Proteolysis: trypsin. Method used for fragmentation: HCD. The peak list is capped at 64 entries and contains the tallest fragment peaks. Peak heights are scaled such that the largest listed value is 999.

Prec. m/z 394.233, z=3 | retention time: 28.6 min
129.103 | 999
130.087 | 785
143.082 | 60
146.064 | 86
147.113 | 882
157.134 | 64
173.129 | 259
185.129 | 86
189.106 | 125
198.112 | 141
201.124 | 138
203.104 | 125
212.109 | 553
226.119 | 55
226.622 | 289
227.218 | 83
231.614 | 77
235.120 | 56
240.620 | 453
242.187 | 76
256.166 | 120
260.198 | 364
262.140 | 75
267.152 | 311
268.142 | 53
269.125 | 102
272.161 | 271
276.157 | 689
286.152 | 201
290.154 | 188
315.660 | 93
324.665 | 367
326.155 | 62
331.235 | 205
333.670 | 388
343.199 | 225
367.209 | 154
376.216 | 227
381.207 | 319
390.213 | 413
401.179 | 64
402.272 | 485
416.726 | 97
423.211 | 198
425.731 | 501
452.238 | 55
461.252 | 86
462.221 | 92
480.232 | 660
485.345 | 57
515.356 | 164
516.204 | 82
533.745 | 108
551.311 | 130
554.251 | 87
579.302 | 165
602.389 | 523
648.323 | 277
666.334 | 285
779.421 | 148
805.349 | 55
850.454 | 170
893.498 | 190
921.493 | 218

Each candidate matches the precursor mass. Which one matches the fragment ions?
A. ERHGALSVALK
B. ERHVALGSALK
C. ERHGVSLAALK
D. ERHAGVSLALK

C. b and y ions matched to peaks: 12 for A, 10 for B, 21 for C and 10 for D.

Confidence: almost certain
Assignments:
129.10  y1-H2O
130.09  y1-NH3
143.08  AA internal
147.11  y1
157.13  LA-CO internal
173.13  SL-CO internal
185.13  LA internal
201.12  SL internal
203.10  b3-H2O(2+)
212.11  b3(2+)
231.61  b4-H2O(2+)
240.62  b4(2+)
242.19  y2-H2O
256.17  LAA internal
260.20  y2
268.14  b2-H2O
269.13  b2-NH3
272.16  SLA internal
286.15  b2
290.15  b5(2+)
324.67  b6-H2O(2+)
331.24  y3
333.67  b6(2+)
343.20  SLAA internal
381.21  b7-H2O(2+)
390.21  b7(2+)
402.27  y4
416.73  b8-H2O(2+)
423.21  b3
425.73  b8(2+)
452.24  a4
461.25  b9(2+)
462.22  b4-H2O
480.23  b4
515.36  y5
579.30  b5
602.39  y6
648.32  b6-H2O
666.33  b6
779.42  b7
850.45  b8
893.50  a9
921.49  b9